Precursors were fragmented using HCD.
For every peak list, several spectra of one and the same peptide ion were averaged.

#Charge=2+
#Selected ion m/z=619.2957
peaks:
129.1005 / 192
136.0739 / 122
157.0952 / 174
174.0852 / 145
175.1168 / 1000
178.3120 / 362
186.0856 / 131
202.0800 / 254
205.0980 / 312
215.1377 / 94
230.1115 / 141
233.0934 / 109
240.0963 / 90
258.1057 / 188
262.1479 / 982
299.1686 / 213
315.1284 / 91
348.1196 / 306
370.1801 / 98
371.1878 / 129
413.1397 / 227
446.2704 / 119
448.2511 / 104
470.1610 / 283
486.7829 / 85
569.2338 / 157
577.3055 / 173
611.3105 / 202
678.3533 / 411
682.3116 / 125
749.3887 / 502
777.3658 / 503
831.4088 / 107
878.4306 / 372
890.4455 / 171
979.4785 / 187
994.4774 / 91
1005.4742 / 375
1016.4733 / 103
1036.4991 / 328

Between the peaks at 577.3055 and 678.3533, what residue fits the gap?
For a gap of 101.0478, the match is threonine (T), with residue mass 101.0477.

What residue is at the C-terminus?
Arginine (R).

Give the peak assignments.
- 175.1168: y1
- 749.3887: y7
- 678.3533: y6
- 878.4306: y8
- 1036.4991: y10
- 202.0800: b2
- 979.4785: y9
- 577.3055: y5
- 174.0852: a2
- 446.2704: y4

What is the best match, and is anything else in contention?
NSGTEATMSAIR
Est. probability: 0.99

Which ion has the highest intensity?
m/z 175.1168 represents y1, namely the last residue (R), charge 1+.

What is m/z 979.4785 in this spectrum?
m/z 979.4785 is due to y9, that is, the last 9 residues (TEATMSAIR), charge 1+.

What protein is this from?
Glutamate-1-semialdehyde 2,1-aminomutase (hemL, P23893), residues 113 to 124.

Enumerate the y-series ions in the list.
y1, y4, y5, y6, y7, y8, y9 and y10.